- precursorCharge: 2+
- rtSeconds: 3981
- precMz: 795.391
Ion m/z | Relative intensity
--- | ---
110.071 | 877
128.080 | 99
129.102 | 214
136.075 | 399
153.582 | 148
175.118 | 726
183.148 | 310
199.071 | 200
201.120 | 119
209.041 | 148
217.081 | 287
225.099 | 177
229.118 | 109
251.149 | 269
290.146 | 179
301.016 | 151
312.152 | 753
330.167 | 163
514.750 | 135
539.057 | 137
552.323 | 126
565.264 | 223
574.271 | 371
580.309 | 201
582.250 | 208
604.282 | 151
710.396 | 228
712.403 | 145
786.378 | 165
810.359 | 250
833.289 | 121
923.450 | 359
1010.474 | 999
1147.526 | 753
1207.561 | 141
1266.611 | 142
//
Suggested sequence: ESIIHSLVEYEDR
Confidence: 99%
Mods: none
Elemental formula: C69H108N18O25
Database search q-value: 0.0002
Species: Nitrospira moscoviensis
Fragment ions:
110.071 → imm H
136.075 → imm Y
175.118 → y1
199.071 → b2-H2O
217.081 → b2
225.099 → int HS
229.118 → int VE
251.149 → int IH
290.146 → y2
312.152 → b3-H2O
330.167 → b3
565.264 → y9-H2O 2+
574.271 → y9 2+
580.309 → b5
582.250 → y4
786.378 → parent-H2O 2+
810.359 → y6
923.450 → y7
1010.474 → y8
1147.526 → y9

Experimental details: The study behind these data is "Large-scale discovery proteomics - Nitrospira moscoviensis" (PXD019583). organism=Nitrospira moscoviensis. Experimental condition: run type: fraction series; strain: M-1; genome: NZ_CP011801.1; material: cells; medium: NOB mineral salts medium with nitrite; setting: membrane bioreactor, steady state; extract: soluble protein fraction, high pH reversed-phase fractionated; fraction: high pH fraction 3. Digestion enzyme: trypsin. Instrument of acquisition: Q Exactive.